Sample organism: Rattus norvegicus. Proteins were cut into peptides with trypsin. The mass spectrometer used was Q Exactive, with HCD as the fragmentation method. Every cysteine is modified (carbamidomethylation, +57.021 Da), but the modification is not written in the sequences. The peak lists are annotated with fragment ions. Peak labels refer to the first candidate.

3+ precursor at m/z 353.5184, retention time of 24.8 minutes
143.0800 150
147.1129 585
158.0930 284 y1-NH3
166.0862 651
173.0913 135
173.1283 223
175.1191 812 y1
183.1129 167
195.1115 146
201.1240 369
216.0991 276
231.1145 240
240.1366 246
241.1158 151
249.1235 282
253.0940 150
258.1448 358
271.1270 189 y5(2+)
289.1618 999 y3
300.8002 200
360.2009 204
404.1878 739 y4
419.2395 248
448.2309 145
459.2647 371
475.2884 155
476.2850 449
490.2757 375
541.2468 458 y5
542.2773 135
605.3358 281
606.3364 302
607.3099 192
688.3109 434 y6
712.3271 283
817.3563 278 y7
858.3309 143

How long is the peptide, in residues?
A total of 9 residues.

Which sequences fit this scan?
1. LKEFHDGGR (very high)

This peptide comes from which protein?
Androgen-dependent TFPI-regulating protein (Adtrp, Q5M828), residues 34 to 42 (other genes whose proteins hold it: 1).

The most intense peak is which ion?
The ion observed at m/z 289.1618 is y3. It represents the last 3 residues (GGR), charge 1+.

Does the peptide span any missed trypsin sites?
1, on the C-terminal side of K2.